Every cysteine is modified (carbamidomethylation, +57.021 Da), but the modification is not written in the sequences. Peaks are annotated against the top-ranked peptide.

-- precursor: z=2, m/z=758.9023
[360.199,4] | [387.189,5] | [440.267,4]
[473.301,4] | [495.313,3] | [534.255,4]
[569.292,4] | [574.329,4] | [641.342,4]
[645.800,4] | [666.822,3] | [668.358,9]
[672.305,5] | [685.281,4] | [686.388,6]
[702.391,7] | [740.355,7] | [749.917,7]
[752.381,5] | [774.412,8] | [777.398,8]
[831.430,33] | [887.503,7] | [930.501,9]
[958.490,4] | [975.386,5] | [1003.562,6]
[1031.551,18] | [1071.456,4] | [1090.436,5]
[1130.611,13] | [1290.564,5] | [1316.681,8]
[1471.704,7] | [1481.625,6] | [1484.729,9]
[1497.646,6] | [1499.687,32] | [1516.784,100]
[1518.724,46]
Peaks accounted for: y4 360.199; y6 574.329; y7 702.391; y8 831.430; y9 930.501; y10 1031.551; y11 1130.611; y13 1316.681; b4 387.189; b6-H2O 569.292; b7-H2O 668.358
Proposed peptide: SLGEVTVEQTLGGAR (prob. 99%)
Chemical formula: C63H109N19O24; Error: +0.5 ppm; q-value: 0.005; Residues whose order the peaks leave open: S1-L2, G3-E4, T10-L11, G12-R15

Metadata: In terms of species, the sample is from Phytophthora nicotianae. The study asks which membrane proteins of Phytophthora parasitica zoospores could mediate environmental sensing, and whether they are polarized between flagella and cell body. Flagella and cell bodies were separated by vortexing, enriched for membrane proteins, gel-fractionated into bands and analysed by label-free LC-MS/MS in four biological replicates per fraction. Peptides were produced with trypsin as the protease. Note that the instrument was timsTOF Pro.